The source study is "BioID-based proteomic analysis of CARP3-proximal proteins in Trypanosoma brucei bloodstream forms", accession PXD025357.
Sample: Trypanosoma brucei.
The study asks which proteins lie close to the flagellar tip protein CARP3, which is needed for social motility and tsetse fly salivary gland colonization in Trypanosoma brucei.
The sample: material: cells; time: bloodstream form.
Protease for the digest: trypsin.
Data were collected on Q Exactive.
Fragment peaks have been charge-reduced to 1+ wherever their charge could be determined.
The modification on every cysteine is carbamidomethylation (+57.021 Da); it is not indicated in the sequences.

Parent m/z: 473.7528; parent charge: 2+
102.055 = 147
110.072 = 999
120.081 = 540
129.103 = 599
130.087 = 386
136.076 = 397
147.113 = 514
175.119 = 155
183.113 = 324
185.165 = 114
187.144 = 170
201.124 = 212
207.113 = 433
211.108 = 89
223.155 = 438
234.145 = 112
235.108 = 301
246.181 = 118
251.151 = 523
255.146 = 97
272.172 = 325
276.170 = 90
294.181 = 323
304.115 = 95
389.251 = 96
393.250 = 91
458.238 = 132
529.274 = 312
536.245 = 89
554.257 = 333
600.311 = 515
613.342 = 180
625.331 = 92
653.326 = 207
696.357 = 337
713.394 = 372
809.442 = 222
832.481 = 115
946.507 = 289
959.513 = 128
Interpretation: HLTSDVFK (very strong)
Modifications: none
Molecular formula: C43H67N11O13
Monoisotopic mass: 945.4920 Da
Mass error: -1.0 ppm
Bonds covered: 5 of 7
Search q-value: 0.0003
Precursor neutral mass: 945.491 Da
Stretches of unproven order: T3-D5
Matched peaks:
110.072: imm H
129.103: y1-H2O
120.081: imm F
251.151: b2
147.113: y1
223.155: a2
130.087: y1-NH3
696.357: y6
554.257: b5
294.181: y2
809.442: y7
653.326: b6
304.115: internal TSD
625.331: a6
393.250: y3
276.170: y2-H2O
536.245: b5-H2O